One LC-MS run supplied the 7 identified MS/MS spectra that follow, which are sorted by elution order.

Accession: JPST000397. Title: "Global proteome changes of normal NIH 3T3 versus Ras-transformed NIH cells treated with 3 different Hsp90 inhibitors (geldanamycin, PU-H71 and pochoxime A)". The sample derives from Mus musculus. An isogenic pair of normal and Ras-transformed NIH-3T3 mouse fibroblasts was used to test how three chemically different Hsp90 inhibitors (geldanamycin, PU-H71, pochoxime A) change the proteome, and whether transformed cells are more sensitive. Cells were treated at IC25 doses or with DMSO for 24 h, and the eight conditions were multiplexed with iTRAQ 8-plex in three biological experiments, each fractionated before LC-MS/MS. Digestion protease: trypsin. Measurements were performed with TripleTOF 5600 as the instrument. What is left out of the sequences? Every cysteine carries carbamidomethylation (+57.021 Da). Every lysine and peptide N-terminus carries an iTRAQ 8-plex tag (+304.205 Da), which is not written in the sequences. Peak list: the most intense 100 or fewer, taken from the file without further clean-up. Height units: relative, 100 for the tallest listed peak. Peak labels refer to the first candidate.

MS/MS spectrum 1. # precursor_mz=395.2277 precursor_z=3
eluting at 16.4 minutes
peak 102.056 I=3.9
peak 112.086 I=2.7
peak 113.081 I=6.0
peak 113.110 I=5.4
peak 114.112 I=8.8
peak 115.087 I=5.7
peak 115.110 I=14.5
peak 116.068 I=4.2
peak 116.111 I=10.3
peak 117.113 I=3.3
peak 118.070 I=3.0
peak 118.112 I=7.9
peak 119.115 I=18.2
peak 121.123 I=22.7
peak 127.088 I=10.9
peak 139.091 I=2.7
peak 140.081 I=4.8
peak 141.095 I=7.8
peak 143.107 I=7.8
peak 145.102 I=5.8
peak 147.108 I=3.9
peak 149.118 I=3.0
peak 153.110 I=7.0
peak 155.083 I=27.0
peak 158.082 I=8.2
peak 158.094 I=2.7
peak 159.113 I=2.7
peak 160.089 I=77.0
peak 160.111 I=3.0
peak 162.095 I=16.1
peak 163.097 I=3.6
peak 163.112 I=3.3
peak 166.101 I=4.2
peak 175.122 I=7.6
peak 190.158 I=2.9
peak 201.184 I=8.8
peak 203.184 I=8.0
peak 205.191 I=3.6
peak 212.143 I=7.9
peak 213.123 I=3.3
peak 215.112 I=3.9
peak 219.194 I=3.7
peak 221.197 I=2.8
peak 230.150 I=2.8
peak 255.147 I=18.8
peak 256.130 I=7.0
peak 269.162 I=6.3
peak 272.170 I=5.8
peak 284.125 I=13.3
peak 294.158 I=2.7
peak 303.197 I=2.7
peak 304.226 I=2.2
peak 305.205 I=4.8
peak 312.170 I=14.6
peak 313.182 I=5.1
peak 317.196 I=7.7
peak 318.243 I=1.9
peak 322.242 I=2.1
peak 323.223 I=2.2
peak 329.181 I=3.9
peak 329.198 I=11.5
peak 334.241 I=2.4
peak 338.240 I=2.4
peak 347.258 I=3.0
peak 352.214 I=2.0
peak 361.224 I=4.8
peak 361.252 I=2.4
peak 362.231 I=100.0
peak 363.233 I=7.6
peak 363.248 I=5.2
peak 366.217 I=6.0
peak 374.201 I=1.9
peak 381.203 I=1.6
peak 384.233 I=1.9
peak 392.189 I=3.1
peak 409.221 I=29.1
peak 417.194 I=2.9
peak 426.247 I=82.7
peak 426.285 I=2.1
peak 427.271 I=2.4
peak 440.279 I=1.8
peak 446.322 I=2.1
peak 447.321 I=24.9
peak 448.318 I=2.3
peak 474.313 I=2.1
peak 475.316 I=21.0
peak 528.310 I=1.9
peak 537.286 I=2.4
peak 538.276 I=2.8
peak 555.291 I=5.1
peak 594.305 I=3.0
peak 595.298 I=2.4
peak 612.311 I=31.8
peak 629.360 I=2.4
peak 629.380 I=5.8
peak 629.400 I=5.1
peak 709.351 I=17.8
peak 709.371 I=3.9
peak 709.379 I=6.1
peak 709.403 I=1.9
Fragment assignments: 175.122 -> y1 +R; 272.170 -> y2 +P; 329.198 -> y3 +G; 426.247 -> y4 +P; 555.291 -> y5 +E; 612.311 -> y6 +G; 709.371 -> y7 +P; 362.231 -> b1 +G; 475.316 -> b2 +L; 629.400 -> b4 +PG; 158.094 -> y1-NH3; 255.147 -> y2-NH3; 312.170 -> y3-NH3; 409.221 -> y4-NH3; 537.286 -> y5-H2O; 594.305 -> y6-H2O; 334.241 -> a1; 447.321 -> a2; 127.088 -> PG-CO internal; 155.083 -> PG internal; 284.125 -> PGE internal; 102.056 -> Imm-E; 113.110 -> tag reporter; 114.112 -> tag reporter; 115.110 -> tag reporter; 116.111 -> tag reporter; 117.113 -> tag reporter; 118.112 -> tag reporter; 119.115 -> tag reporter; 363.233 -> b1 isotope
Sequence: GLPGEPGPR
Confidence: almost certain, 99%
Alternative assignments: n/a
Mods: only the fixed ones | Calculated mass: 1182.6664 Da | Bonds covered: 8 of 8 | Taxon: Mus musculus | Stretches of unproven order: none

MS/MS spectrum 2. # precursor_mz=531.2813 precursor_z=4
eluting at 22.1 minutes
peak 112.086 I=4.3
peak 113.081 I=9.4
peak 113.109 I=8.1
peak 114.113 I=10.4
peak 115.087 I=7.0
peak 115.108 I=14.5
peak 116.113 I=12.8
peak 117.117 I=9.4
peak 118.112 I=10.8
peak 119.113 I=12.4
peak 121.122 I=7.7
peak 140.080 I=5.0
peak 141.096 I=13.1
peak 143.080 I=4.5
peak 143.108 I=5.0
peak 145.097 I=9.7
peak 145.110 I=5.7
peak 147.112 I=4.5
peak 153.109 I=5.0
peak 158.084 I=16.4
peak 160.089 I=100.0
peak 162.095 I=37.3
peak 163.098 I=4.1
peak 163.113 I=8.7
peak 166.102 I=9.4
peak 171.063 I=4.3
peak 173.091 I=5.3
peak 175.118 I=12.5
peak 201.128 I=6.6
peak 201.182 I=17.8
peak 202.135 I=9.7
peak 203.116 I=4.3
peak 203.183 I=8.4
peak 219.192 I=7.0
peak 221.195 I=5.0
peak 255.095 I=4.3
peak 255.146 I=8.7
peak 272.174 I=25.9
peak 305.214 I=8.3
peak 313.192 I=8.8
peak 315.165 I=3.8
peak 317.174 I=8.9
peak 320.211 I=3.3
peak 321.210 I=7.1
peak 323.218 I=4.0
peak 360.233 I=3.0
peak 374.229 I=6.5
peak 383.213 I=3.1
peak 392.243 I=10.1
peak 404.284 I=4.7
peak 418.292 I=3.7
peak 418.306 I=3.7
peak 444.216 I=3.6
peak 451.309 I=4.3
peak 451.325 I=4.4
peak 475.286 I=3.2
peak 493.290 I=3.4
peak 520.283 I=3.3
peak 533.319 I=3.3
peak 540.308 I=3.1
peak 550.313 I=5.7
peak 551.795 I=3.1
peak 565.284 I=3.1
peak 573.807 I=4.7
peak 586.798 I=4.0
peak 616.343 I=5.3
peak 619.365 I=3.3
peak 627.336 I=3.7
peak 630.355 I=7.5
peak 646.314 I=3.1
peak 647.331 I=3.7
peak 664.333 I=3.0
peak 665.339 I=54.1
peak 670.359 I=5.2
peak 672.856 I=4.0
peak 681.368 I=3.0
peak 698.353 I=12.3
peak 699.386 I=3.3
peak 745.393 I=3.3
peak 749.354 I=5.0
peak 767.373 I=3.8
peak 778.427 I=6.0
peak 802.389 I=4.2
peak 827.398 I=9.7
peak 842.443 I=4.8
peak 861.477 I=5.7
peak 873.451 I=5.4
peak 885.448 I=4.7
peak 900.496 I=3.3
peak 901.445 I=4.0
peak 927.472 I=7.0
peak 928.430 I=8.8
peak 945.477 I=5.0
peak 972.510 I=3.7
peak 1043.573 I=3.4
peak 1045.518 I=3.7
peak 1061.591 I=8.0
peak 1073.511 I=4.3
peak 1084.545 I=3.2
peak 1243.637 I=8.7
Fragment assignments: 175.118 -> y1 +R; 272.174 -> y2 +P; 945.477 -> y8; 586.798 -> y11++ +AGV; 1243.637 -> y12 +A; 672.856 -> y13++ +T; 392.243 -> b1 +S; 493.290 -> b2 +T; 550.313 -> b3 +G; 665.339 -> b4 +D; 778.427 -> b5 +I; 255.146 -> y2-NH3; 698.353 -> y6-NH3; 827.398 -> y7-NH3; 927.472 -> y8-H2O; 928.430 -> y8-NH3; 1084.545 -> y10-NH3; 664.333 -> y13-NH3++; 475.286 -> b2-H2O; 647.331 -> b4-H2O; 861.477 -> b6-H2O; 444.216 -> EASR internal; 112.086 -> Imm-R-NH3; 305.214 -> intact tag; 113.109 -> tag reporter; 114.113 -> tag reporter; 115.108 -> tag reporter; 116.113 -> tag reporter; 117.117 -> tag reporter; 118.112 -> tag reporter; 119.113 -> tag reporter; 121.122 -> tag reporter
Sequence: STGDITAAGVTEASREPR
Confidence: almost certain, 99%
Alternative assignments: n/a
Mods: only the fixed ones | Calculated mass: 2121.0969 Da | Bonds covered: 10 of 17 | Taxon: Mus musculus | Stretches of unproven order: A8-V10, T11-E16

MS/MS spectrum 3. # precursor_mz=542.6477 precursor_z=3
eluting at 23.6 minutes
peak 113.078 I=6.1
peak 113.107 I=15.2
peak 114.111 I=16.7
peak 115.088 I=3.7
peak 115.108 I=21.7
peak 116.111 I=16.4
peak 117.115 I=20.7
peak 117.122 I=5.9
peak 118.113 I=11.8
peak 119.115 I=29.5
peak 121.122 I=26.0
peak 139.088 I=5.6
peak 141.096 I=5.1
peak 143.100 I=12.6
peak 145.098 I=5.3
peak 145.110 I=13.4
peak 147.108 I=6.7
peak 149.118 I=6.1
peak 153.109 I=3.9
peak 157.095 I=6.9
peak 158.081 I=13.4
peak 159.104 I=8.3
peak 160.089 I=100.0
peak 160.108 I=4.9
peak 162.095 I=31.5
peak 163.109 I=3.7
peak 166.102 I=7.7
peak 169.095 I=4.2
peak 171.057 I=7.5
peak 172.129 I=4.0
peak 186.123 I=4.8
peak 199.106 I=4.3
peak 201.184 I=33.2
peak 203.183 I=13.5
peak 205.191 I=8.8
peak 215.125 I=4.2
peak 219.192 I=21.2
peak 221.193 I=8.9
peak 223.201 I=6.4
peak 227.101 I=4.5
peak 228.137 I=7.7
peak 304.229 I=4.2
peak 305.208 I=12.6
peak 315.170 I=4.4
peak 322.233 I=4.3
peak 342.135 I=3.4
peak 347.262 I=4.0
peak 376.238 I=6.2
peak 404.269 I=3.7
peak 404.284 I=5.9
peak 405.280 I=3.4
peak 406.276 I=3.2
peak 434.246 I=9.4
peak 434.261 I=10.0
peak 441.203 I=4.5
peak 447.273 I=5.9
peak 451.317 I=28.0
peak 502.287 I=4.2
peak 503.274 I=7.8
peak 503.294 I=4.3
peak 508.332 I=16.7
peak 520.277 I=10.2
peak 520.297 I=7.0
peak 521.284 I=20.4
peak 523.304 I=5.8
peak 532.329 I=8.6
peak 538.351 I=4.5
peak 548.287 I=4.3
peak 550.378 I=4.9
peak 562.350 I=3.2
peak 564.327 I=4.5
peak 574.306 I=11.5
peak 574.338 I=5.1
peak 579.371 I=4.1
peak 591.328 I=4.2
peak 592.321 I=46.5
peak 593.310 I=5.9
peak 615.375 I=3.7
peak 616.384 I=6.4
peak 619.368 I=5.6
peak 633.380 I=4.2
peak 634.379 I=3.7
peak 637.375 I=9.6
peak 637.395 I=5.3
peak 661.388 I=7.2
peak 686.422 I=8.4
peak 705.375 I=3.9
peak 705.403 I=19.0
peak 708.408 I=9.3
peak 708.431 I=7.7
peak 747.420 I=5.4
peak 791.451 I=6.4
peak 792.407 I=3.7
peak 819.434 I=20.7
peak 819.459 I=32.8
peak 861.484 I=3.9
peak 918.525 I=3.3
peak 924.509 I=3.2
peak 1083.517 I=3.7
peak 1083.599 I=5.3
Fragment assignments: 451.317 -> y1 +K; 508.332 -> y2 +G; 637.375 -> y3 +E; 708.408 -> y4 +A; 434.261 -> b1 +E; 521.284 -> b2 +S; 592.321 -> b3 +A; 705.403 -> b4 +I; 819.459 -> b5 +N; 918.525 -> b6 +V; 619.368 -> y3-H2O; 503.274 -> b2-H2O; 574.306 -> b3-H2O; 564.327 -> a3; 791.451 -> a5; 305.208 -> intact tag; 113.107 -> tag reporter; 114.111 -> tag reporter; 115.108 -> tag reporter; 116.111 -> tag reporter; 117.115 -> tag reporter; 117.122 -> tag reporter; 118.113 -> tag reporter; 119.115 -> tag reporter; 121.122 -> tag reporter
Sequence: ESAINVAEGK
Confidence: almost certain, 99%
Alternative assignments: n/a
Mods: only the fixed ones | Calculated mass: 1624.9246 Da | Bonds covered: 9 of 9 | Taxon: Mus musculus | Stretches of unproven order: none

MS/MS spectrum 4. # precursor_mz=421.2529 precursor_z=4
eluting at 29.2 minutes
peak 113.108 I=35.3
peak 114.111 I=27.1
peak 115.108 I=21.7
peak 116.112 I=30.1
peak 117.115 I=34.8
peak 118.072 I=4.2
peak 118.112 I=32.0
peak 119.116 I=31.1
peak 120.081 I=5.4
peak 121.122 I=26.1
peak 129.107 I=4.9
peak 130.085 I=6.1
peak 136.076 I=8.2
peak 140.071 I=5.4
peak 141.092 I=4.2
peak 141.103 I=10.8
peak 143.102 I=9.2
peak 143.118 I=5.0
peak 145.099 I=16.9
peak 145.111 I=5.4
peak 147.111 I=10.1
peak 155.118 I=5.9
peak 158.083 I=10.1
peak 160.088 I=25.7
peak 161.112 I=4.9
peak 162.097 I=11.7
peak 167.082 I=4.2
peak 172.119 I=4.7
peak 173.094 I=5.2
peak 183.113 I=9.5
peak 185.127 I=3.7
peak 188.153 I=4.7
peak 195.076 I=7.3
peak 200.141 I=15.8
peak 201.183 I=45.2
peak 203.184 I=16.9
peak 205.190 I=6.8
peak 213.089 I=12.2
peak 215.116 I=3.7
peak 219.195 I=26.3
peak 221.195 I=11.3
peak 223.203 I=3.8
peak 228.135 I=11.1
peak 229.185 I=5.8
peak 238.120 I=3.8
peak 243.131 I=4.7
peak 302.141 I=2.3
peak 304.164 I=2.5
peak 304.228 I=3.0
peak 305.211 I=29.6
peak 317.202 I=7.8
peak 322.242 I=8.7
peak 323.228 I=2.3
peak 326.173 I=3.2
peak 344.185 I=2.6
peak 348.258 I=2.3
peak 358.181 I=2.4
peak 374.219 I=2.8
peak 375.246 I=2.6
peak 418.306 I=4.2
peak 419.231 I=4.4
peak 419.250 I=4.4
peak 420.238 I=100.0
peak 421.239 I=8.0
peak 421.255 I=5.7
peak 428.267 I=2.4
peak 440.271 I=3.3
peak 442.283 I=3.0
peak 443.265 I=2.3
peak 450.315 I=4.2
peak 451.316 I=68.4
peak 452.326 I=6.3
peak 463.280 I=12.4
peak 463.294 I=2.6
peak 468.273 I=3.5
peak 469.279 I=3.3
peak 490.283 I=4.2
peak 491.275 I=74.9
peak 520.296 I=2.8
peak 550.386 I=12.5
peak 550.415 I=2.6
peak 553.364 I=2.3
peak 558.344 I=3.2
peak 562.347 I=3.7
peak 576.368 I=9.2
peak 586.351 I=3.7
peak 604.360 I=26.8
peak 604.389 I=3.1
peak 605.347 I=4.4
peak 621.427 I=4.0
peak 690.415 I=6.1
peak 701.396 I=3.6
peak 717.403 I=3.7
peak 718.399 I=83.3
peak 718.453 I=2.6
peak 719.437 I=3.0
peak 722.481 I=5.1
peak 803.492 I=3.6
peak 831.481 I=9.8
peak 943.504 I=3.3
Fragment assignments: 451.316 -> y1 +K; 550.386 -> y2 +V; 621.427 -> y3 +A; 722.481 -> y4 +T; 491.275 -> b2 +DA; 604.360 -> b3 +L; 718.399 -> b4 +N; 831.481 -> b5 +I; 604.389 -> y3-NH3; 586.351 -> b3-H2O; 943.504 -> b6-NH3; 463.280 -> a2; 576.368 -> a3; 803.492 -> a5; 421.255 -> p++++; 305.211 -> intact tag; 113.108 -> tag reporter; 114.111 -> tag reporter; 115.108 -> tag reporter; 116.112 -> tag reporter; 117.115 -> tag reporter; 118.112 -> tag reporter; 119.116 -> tag reporter; 121.122 -> tag reporter
Sequence: DALNIETAVK
Confidence: almost certain, 99%
Alternative assignments: n/a
Mods: only the fixed ones | Calculated mass: 1680.9872 Da | Bonds covered: 8 of 9 | Taxon: Mus musculus | Stretches of unproven order: D1-A2

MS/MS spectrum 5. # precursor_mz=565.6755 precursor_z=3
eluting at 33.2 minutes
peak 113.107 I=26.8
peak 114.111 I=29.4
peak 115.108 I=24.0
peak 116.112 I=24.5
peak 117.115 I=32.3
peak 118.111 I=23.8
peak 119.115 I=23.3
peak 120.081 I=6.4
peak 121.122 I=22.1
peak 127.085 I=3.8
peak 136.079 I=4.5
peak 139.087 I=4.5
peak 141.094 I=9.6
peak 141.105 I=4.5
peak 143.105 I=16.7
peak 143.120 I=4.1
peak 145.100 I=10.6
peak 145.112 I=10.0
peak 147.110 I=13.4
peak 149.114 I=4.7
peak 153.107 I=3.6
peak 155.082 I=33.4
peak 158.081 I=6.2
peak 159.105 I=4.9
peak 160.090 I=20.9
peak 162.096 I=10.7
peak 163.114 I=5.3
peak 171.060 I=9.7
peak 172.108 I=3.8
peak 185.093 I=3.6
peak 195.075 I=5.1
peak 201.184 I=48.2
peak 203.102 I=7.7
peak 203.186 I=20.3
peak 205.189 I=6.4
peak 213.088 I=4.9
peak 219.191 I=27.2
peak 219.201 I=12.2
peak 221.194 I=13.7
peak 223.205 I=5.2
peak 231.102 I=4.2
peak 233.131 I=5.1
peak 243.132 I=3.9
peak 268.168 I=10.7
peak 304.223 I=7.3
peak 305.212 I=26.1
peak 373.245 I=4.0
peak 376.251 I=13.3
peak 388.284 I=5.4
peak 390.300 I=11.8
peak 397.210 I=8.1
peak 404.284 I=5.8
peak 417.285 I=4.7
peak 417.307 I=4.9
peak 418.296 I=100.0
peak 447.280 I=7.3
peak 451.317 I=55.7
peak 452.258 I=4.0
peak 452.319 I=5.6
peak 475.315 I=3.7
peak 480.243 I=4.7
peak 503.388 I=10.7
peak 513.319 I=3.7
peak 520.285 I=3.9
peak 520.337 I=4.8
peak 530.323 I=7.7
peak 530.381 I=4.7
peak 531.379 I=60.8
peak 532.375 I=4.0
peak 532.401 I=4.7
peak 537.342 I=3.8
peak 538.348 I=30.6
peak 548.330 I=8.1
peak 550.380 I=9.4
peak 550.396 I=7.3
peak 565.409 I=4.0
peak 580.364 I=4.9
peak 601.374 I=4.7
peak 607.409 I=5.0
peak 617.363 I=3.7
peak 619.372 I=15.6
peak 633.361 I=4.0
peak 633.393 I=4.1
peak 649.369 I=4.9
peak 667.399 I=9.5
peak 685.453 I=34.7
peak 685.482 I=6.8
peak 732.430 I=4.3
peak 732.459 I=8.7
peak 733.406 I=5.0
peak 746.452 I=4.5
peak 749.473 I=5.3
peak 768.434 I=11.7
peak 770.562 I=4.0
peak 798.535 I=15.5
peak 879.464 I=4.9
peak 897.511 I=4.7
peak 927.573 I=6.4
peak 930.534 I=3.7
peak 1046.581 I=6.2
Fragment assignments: 451.317 -> y1 +K; 538.348 -> y2 +S; 768.434 -> y4 +TE; 418.296 -> b1 +L; 531.379 -> b2 +L; 685.453 -> b4 +PG; 798.535 -> b5 +L; 927.573 -> b6 +E; 520.337 -> y2-H2O; 879.464 -> y5-H2O; 390.300 -> a1; 503.388 -> a2; 397.210 -> PGLE internal; 305.212 -> intact tag; 113.107 -> tag reporter; 114.111 -> tag reporter; 115.108 -> tag reporter; 116.112 -> tag reporter; 117.115 -> tag reporter; 118.111 -> tag reporter; 119.115 -> tag reporter; 121.122 -> tag reporter; 452.319 -> y1 isotope
Sequence: LLPGLETESK
Confidence: almost certain, 99%
Alternative assignments: n/a
Mods: only the fixed ones | Calculated mass: 1694.0076 Da | Bonds covered: 7 of 9 | Taxon: Mus musculus | Stretches of unproven order: P3-G4, T7-E8

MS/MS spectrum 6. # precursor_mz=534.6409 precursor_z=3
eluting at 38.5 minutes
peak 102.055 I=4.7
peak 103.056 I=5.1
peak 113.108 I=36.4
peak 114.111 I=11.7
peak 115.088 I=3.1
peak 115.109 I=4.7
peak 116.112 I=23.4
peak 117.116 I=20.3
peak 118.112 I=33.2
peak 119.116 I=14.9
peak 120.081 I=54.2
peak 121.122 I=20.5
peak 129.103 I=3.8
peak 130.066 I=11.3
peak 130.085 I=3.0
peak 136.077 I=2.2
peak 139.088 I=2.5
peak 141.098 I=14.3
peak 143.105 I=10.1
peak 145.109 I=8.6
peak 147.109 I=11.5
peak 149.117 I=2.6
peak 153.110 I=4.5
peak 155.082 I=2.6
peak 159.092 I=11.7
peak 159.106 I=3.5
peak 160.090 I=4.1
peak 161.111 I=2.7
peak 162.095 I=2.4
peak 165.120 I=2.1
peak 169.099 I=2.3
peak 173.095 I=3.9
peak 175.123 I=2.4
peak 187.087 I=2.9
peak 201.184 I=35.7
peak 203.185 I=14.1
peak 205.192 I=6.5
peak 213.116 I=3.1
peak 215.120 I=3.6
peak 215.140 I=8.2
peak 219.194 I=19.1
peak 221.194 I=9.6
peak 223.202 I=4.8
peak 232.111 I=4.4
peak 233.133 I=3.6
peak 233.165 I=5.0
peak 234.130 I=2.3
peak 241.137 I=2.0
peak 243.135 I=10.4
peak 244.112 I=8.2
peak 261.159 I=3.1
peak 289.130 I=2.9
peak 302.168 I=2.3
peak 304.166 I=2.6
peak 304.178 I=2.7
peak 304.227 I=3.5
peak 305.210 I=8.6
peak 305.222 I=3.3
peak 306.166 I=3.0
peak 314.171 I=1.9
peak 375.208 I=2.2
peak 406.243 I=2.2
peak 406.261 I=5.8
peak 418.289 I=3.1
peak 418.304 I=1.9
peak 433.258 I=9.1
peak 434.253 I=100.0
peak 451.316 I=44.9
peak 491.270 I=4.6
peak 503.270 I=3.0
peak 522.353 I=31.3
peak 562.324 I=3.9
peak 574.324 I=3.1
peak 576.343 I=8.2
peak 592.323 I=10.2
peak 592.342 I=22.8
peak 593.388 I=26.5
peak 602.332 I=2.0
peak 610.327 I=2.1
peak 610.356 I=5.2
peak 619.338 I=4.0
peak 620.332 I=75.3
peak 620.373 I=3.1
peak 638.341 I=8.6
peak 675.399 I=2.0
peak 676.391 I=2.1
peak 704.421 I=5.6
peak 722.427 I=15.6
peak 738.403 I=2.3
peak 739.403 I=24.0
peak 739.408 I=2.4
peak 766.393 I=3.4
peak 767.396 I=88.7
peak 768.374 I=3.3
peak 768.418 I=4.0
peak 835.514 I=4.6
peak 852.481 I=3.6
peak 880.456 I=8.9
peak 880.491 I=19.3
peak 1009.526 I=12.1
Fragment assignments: 451.316 -> y1 +K; 522.353 -> y2 +A; 593.388 -> y3 +A; 722.427 -> y4 +E; 835.514 -> y5 +L; 434.253 -> b1 +E; 620.332 -> b2 +W; 767.396 -> b3 +F; 880.491 -> b4 +L; 1009.526 -> b5 +E; 704.421 -> y4-H2O; 406.261 -> a1; 592.342 -> a2; 739.408 -> a3; 852.481 -> a4; 233.165 -> FL-CO internal; 243.135 -> LE internal; 261.159 -> FL internal; 314.171 -> LEA internal; 102.055 -> Imm-E; 159.092 -> Imm-W; 305.210 -> intact tag; 113.108 -> tag reporter; 114.111 -> tag reporter; 115.109 -> tag reporter; 116.112 -> tag reporter; 117.116 -> tag reporter; 118.112 -> tag reporter; 119.116 -> tag reporter; 121.122 -> tag reporter
Sequence: EWFLEAAK
Confidence: almost certain, 99%
Alternative assignments: n/a
Mods: only the fixed ones | Calculated mass: 1600.9075 Da | Bonds covered: 7 of 7 | Stretches of unproven order: none

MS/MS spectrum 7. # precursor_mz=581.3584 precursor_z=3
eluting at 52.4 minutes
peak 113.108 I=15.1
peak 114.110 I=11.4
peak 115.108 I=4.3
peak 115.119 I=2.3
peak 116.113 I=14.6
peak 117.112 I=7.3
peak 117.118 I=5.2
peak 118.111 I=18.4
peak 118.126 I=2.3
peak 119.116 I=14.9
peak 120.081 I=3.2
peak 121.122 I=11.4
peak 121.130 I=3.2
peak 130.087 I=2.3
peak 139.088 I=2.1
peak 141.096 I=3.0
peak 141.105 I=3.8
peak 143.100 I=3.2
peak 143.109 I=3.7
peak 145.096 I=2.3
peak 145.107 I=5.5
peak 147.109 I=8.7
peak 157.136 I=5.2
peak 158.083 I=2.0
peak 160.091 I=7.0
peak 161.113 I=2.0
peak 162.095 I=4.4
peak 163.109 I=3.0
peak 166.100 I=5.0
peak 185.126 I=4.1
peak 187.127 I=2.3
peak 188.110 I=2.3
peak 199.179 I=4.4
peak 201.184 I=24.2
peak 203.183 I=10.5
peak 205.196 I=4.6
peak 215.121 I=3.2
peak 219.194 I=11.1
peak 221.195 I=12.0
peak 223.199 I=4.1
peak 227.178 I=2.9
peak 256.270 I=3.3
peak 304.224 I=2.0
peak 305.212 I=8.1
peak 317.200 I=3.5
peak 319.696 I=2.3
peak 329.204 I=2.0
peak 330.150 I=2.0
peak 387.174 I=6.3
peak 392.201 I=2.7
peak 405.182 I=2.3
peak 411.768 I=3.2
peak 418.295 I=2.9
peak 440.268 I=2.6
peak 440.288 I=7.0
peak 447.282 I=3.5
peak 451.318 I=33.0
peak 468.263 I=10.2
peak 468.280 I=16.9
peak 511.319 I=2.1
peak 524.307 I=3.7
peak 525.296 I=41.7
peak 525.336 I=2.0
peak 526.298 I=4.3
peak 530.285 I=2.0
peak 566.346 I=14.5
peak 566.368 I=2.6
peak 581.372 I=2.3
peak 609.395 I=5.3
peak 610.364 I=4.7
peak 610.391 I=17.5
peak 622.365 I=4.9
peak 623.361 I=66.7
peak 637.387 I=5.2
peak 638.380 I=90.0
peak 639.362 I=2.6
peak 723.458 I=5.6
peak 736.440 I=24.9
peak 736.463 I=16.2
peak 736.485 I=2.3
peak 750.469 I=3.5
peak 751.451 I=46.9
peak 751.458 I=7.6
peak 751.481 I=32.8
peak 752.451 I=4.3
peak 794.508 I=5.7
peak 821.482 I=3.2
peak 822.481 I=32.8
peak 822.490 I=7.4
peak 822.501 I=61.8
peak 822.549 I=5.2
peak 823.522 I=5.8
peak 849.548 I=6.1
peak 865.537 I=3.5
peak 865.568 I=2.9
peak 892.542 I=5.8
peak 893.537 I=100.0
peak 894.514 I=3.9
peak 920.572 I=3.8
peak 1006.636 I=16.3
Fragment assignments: 451.318 -> y1 +K; 566.346 -> y2 +D; 623.361 -> y3 +G; 736.440 -> y4 +L; 849.548 -> y5 +I; 920.572 -> y6 +A; 609.395 -> y9++ +LLA; 468.280 -> b1 +Y; 525.296 -> b2 +G; 638.380 -> b3 +L; 751.458 -> b4 +L; 822.501 -> b5 +A; 893.537 -> b6 +A; 1006.636 -> b7 +I; 440.288 -> a1; 610.391 -> a3; 794.508 -> a5; 305.212 -> intact tag; 113.108 -> tag reporter; 114.110 -> tag reporter; 115.108 -> tag reporter; 115.119 -> tag reporter; 116.113 -> tag reporter; 117.112 -> tag reporter; 117.118 -> tag reporter; 118.111 -> tag reporter; 119.116 -> tag reporter; 121.122 -> tag reporter; 526.298 -> b2 isotope
Sequence: YGLLAAILGDK
Confidence: almost certain, 99%
Alternative assignments: n/a
Mods: only the fixed ones | Calculated mass: 1741.0599 Da | Bonds covered: 10 of 10 | Taxon: Mus musculus | Stretches of unproven order: none